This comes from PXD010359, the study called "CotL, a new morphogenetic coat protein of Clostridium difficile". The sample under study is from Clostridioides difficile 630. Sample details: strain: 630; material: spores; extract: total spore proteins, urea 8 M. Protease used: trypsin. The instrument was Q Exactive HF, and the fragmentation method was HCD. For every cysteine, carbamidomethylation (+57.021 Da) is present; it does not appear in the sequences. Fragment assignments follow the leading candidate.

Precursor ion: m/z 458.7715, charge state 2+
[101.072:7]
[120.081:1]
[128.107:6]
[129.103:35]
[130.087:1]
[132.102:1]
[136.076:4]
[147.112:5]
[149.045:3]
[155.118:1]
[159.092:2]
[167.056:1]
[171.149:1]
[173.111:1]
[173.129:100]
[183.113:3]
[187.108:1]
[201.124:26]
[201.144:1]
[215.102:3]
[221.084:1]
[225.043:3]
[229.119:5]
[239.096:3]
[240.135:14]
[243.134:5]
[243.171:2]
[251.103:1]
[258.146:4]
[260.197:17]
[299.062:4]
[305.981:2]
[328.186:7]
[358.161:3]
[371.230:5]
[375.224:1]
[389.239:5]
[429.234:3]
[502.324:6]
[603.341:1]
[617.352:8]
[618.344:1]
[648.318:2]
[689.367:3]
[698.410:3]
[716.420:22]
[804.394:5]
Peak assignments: y1 +I at 132.102; y2 +K at 260.197; y3 +E at 389.239; y4 +L at 502.324; y5 +D at 617.352; y6 +V at 716.420; b2 +TV at 201.124; y2-NH3 at 243.171; y3-H2O at 371.230; y6-H2O at 698.410; b2-H2O at 183.113; a2 at 173.129; int(VD-CO) at 187.108; int(VD) at 215.102; int(DL) at 229.119; int(EK-H2O) at 240.135; int(LE) at 243.134; int(EK) at 258.146; int(VDL) at 328.186; int(DLE) at 358.161
Proposed peptides: {"TVVDLEKI": "99%"}
Mods: none | Chemical formula: C41H73N9O14 | Calculated mass: 915.5277 Da | Share of listed intensity explained: 70% | Cleavages seen: 6 of 7 | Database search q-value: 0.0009 | Taxon: Clostridioides difficile | Residues the ladder does not order: T1-V2